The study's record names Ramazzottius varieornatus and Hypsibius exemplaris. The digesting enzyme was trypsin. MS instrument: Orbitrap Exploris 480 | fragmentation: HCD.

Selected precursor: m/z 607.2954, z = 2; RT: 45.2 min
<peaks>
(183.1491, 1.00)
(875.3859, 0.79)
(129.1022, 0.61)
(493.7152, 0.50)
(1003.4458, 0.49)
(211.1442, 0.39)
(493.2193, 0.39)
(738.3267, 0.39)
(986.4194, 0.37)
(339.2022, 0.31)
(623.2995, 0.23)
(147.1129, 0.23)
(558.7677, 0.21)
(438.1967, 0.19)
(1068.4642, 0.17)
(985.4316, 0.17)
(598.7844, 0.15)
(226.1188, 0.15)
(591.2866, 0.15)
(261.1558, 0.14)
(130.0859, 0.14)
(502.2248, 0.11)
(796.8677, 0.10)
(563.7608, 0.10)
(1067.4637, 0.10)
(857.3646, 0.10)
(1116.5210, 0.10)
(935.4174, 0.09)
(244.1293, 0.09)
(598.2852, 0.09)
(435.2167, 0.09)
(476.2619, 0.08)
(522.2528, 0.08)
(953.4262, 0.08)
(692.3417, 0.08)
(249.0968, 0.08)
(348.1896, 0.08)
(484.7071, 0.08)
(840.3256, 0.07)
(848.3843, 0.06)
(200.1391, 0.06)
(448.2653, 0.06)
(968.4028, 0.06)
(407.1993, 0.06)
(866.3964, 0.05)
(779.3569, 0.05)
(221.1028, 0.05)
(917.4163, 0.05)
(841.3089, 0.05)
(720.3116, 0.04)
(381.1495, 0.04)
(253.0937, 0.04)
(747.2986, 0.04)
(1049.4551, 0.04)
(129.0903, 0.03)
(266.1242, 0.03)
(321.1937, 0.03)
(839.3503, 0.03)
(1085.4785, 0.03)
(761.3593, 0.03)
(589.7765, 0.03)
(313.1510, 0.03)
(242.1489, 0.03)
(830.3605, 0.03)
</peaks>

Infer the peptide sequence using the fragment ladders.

The precursor's neutral mass is 1212.576 Da, given m/z 607.2954 and charge 2+.

y series, C-terminal residue first, counted from water plus a proton (19.018):
y1 147.1129: +128.0951 = K
y2 261.1558: +114.0429 = N
y3 348.1896: +87.0338 = S
y4 435.2167: +87.0271 = S
y5 522.2528: +87.0361 = S
y6 623.2995: +101.0467 = T
y7 738.3267: +115.0272 = D
y8 875.3859: +137.0592 = H
y9 1003.4458: +128.0599 = Q
y10 1116.5210: +113.0752 = L/I
From the final y ion to the whole peptide (MH+): 97.06 = P

Starting from a proton (1.007), the b series reads from the N-terminus:
b2 211.1442: +210.1369 = a gap that could be L/I + P
b3 339.2022: +128.0580 = Q
b4 476.2619: +137.0597 = H
b5 591.2866: +115.0247 = D
b6 692.3417: +101.0551 = T
b8 866.3964: +174.0547 = maybe S + S
b9 953.4262: +87.0298 = S
b10 1067.4637: +114.0375 = N
Remaining mass between the last b ion and MH+ - H2O: 128.11 = K

The assignment is PIQHDTSSSNK, and calculation gives its mass as 1212.573 Da. The masses do not tell L from I, so that choice is not read from the ladders.

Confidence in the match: 99%
Identified fragments: 183.1491 (a2), 875.3859 (y8), 129.1022 (y1-H2O), 493.7152 (y9-NH3²⁺), 1003.4458 (y9), 211.1442 (b2), 493.2193 (y9-H2O²⁺), 738.3267 (y7), 986.4194 (y9-NH3), 339.2022 (b3), 623.2995 (y6), 147.1129 (y1), 558.7677 (y10²⁺), 438.1967 (y8²⁺), 985.4316 (y9-H2O), 598.7844 (precursor-NH3²⁺), 591.2866 (b5), 261.1558 (y2), 130.0859 (y1-NH3), 502.2248 (y9²⁺), 1067.4637 (b10), 857.3646 (y8-H2O), 1116.5210 (y10), 935.4174 (b9-H2O), 244.1293 (y2-NH3), 598.2852 (precursor-H2O²⁺), 435.2167 (y4), 476.2619 (b4), 522.2528 (y5), 953.4262 (b9), 692.3417 (b6), 348.1896 (y3), 848.3843 (b8-H2O), 448.2653 (a4), 866.3964 (b8), 720.3116 (y7-H2O), 381.1495 (QHD internal), 253.0937 (HD internal), 1049.4551 (b10-H2O), 266.1242 (QH internal), 321.1937 (b3-H2O), 761.3593 (b7-H2O), 242.1489 (IQ internal)